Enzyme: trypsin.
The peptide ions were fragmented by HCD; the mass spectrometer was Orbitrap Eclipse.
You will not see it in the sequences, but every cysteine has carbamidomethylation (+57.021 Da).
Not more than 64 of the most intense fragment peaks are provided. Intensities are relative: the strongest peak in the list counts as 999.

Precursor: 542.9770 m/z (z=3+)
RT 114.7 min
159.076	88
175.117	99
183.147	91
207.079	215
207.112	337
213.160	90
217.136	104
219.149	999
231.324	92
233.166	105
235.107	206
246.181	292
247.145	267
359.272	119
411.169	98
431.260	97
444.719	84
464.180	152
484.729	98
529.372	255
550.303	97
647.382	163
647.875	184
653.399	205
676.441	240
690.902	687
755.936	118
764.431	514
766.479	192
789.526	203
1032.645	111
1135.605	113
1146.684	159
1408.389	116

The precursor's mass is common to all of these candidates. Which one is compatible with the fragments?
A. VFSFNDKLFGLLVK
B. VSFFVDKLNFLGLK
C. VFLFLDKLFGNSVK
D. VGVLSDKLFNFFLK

The peptide is VFSFNDKLFGLLVK (A). Matched b and y ions per candidate: 11 for A, 3 for B, 5 for C and 1 for D.

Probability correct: 99%
Labelled peaks:
m/z 207.112: internal FS-CO
m/z 213.160: internal LV
m/z 219.149: a2
m/z 235.107: internal FS
m/z 246.181: y2
m/z 247.145: b2
m/z 359.272: y3
m/z 464.180: internal SFND
m/z 529.372: y5
m/z 647.382: y11(2+)
m/z 676.441: y6
m/z 690.902: y12(2+)
m/z 764.431: y13(2+)
m/z 789.526: y7
m/z 1032.645: y9
m/z 1146.684: y10